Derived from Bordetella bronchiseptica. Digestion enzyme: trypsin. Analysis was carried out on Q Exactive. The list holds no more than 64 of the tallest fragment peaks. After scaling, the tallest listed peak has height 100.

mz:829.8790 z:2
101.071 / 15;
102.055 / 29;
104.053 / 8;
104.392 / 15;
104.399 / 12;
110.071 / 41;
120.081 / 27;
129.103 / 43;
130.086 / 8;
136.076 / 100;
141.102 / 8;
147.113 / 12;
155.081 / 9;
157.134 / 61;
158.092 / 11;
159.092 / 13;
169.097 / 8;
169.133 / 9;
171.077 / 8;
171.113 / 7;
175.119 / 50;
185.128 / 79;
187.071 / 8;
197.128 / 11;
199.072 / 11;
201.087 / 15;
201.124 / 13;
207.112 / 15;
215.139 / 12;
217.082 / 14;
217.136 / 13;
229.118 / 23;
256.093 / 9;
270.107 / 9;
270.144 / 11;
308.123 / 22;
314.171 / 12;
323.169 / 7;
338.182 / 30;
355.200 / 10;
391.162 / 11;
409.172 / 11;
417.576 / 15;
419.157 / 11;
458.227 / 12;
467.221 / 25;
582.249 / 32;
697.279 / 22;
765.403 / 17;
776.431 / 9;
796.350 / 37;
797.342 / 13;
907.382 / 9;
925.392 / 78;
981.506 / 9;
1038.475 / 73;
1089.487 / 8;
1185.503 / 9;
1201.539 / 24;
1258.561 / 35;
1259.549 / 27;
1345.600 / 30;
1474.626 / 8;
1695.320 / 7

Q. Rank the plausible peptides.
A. LAESGYIEVDDEYR [0.99]

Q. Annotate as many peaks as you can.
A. 102.055: Imm-E; 136.076: Imm-Y; 157.134: a2; 158.092: y1-17; 175.119: y1; 185.128: b2; 199.072: int(ES-18); 201.087: int(AE); 201.124: int(EV-28); 217.082: int(ES); 229.118: int(EV); 308.123: int(SGY); 314.171: b3; 338.182: y2; 458.227: b5; 467.221: y3; 582.249: y4; 697.279: y5; 796.350: y6; 907.382: y7-18; 925.392: y7; 1038.475: y8; 1201.539: y9; 1258.561: y10; 1345.600: y11; 1474.626: y12

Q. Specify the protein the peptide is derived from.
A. Glutathione-disulfide reductase (L490_2228, A0ABR4RF86), residues 278 to 291.

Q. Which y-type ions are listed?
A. y1, y2, y3, y4, y5, y6, y7, y8, y9, y10, y11 and y12.

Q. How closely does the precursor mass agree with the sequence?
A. Error -2.2 ppm vs. calculated m/z 829.8808.